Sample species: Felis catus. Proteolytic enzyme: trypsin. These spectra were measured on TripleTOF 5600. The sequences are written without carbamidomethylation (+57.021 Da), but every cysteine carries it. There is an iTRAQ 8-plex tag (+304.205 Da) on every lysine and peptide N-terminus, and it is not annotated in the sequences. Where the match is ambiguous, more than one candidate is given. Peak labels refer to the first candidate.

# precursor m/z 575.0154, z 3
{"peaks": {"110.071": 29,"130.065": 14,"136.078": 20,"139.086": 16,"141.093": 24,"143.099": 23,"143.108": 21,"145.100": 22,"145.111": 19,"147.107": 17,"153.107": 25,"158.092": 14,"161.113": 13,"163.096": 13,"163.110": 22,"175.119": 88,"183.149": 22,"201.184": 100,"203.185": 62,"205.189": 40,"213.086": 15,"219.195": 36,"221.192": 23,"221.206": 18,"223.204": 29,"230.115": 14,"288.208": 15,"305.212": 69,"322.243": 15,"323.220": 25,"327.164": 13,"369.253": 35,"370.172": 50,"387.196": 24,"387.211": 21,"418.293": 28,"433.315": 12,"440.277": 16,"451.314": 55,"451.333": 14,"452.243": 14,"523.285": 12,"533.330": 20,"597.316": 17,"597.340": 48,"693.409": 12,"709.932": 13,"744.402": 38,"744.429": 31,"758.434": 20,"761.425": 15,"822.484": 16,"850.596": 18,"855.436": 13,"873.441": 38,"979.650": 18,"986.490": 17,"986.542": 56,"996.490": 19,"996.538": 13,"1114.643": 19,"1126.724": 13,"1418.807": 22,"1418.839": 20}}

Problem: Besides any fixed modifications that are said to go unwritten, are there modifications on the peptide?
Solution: No, none.

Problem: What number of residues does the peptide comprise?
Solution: 9 residues long.

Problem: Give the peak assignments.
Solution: {"158.09": "y1-NH3", "175.12": "y1", "305.21": "whole tag", "369.25": "b1^2", "370.17": "y3-NH3", "387.20": "y3", "597.34": "y5", "744.40": "y6", "850.60": "b2", "855.44": "y7-H2O", "873.44": "y7", "979.65": "b3", "986.54": "y8", "1126.72": "b4"}

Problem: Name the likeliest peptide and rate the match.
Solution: KIEFPLPDR [very strong, 99%]

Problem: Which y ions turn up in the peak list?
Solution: y1, y3, y5, y6, y7 and y8.